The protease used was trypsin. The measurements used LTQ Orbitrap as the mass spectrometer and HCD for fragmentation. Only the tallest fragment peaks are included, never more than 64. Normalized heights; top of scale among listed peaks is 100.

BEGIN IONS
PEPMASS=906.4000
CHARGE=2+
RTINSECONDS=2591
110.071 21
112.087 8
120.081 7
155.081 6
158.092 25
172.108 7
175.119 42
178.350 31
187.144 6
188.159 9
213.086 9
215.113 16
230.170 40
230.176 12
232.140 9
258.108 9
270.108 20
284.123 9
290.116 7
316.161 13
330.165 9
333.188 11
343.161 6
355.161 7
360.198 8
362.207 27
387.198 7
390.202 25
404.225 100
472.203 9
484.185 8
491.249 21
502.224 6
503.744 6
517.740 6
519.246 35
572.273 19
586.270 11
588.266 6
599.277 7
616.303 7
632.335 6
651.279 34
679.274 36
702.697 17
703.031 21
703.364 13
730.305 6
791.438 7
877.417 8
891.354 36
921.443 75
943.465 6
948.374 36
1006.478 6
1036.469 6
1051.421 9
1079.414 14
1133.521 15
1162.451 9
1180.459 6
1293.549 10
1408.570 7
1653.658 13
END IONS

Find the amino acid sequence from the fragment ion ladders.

The 2+ precursor ion, m/z 906.4000, has neutral mass 1810.785 Da.

y-ion ladder, read starting at the C-terminus, from H2O plus a proton (19.018):
y1 175.119: +156.101 = R
y2 232.140: +57.021 = G
y3 333.188: +101.048 = T
y4 404.225: +71.037 = A
y6 632.335: +228.110 = perhaps D + L/I, or E + V, or M + P (order unknown)
y? 921.443: +289.108 = an unassigned stretch
y? 1036.469: +115.026 = a mass that would fit D
y? 1133.521: +97.052 = P
Mass difference, last y ion to MH+: 678.27 = an unassigned stretch

Take a proton (1.007) as the start and read the b series from the N-terminus:
b1 390.202: +389.195 = C(+57.02) with the terminal +229.16
b2 519.246: +129.044 = E
b3 679.274: +160.028 = C(+57.02)
b5 891.354: +212.080 = perhaps D + P (order unknown)
b6 948.374: +57.020 = G
b7 1079.414: +131.040 = M
b8 1180.459: +101.045 = T
b9 1293.549: +113.090 = L/I
b10 1408.570: +115.021 = D

These singly charged ions give only part of the sequence: [+229.1629]-C[+57.0215]EC[+57.0215]P[gap 115.026]GMTLDATGR. Each L may be isoleucine.

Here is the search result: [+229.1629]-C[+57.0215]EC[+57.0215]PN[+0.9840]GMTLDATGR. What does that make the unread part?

The gap of 115.026 is N[+0.9840], calculated 115.027.
Total: 1810.785 Da calculated, 1810.785 Da from the precursor.

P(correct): 0.99
Annotation: immonium R-NH3 at 112.087, y1-NH3 at 158.092, y1 at 175.119, internal-PN[+0.9840] at 213.086, y2-NH3 at 215.113, cleaved tag at 230.170, y2 at 232.140, internal-PN[+0.9840]G at 270.108, internal-GMT at 290.116, y3-NH3 at 316.161, internal-TLD at 330.165, y3 at 333.188, a1 at 362.207, y4-NH3 at 387.198, b1 at 390.202, y4 at 404.225, a2 at 491.249, y5-NH3 at 502.224, b2 at 519.246, y6 at 632.335, a3 at 651.279, b3 at 679.274, b5 at 891.354, y9 at 921.443, b6 at 948.374, y10 at 1036.469, a7 at 1051.421, b7 at 1079.414, y11 at 1133.521, b8-H2O at 1162.451, b8 at 1180.459, b9 at 1293.549, b10 at 1408.570